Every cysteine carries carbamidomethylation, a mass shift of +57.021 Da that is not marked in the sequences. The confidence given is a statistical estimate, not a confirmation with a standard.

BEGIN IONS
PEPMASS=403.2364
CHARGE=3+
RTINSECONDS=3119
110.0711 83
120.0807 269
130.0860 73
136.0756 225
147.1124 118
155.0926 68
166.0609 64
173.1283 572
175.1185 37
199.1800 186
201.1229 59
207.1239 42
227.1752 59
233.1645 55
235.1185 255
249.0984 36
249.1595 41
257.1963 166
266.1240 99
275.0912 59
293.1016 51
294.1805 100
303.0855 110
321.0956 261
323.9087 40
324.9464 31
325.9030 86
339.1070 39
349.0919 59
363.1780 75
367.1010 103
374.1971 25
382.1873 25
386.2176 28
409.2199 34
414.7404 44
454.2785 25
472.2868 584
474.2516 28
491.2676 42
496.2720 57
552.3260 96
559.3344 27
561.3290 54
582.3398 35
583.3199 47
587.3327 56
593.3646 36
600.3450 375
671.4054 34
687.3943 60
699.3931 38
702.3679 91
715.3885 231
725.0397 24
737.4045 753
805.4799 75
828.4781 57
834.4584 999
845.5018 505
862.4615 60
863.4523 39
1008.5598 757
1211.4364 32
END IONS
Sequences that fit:
- ILFPHQPLSR, firm, 99%
PTMs: none
Molecular formula: C57H90N16O13
Mass error: +0.0 ppm
Share of listed intensity explained: 41%
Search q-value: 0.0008
From protein: WD repeat-containing protein 20 (WDR20, Q8TBZ3)
Position in protein: 387-396
Organism: Homo sapiens
Precursor neutral mass: 1206.687 Da
Stretches of unproven order: P7-S9
Annotation: 834.46: y7; 737.40: y6; 472.29: y4; 600.35: y5; 120.08: imm(F); 199.18: a2; 110.07: imm(H); 363.18: internal PHQ; 227.18: b2; 583.32: y5-NH3; 491.27: y8 2+; 175.12: y1; 582.34: y5-H2O; 409.22: y7-NH3 2+; 382.19: internal FPH; 454.28: y4-H2O

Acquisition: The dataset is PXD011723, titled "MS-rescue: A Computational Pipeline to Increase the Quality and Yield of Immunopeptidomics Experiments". The sample comes from Homo sapiens. Conditions of this sample: strain: Jurkat; material: cells; health: T-cell acute lymphoblastic leukemia; treatment: lysis with Triton X-100; dose: 0.113% (w/v); detergent concentration: high relative to critical micelle concentration; extract: HLA class I immunoprecipitation (W6/32); fraction: pooled odd fractions. The experiment did not involve protease digestion of the sample. The peptides were measured on Orbitrap Fusion Lumos.